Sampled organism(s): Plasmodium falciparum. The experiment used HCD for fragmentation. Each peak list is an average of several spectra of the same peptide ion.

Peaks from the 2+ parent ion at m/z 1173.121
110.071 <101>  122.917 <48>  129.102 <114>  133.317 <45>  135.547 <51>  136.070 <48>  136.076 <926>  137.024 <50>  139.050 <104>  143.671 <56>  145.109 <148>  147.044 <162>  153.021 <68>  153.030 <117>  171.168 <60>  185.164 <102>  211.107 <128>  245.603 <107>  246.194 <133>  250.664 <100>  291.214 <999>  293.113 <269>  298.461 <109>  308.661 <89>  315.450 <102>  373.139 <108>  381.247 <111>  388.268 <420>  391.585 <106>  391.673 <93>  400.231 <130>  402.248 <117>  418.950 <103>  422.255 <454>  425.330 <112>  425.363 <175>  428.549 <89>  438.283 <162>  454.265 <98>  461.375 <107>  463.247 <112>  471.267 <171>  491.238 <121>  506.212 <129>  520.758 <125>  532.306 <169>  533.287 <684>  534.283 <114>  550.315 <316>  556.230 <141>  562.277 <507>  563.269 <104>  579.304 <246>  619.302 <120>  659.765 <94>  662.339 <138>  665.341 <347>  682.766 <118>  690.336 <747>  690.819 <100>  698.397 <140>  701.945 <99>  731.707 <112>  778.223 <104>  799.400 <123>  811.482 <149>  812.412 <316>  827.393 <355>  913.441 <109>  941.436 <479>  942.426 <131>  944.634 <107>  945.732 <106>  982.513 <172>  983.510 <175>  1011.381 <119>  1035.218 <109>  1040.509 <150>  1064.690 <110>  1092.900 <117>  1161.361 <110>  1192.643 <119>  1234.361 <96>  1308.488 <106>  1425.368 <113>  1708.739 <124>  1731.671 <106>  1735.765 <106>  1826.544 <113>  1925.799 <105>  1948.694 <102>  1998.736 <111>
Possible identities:
- (itraq4)-VSC(cam)AQHNVLPIGLFDQMK(itraq4): 0.99
Elemental formula: C98[13C]6H169N27[15N]2O28S2
Calculated mass: 2344.2275 Da
Intensity explained: 46%
Cleavages seen: 13 of 17
Order not fixed by the main ion series: V1-C3, P10-I11, G12-L13
Peaks accounted for:
- y1, 291.214
- b5, 690.336
- y3-NH3, 533.287
- b4, 562.277
- b7, 941.436
- y2, 422.255
- b6, 827.393
- y4, 665.341
- y5, 812.412
- y3, 550.315
- y7 isotope, 983.510
- y7, 982.513
- y3-H2O, 532.306
- b8, 1040.509
- whole tag, 145.109
- a5, 662.339
- b7 isotope, 942.426
- a6, 799.400
- b3, 491.238
- y9, 1192.643
- a4, 534.283
- a3, 463.247
- int LPIG, 381.247
- a7, 913.441
- imm H, 110.071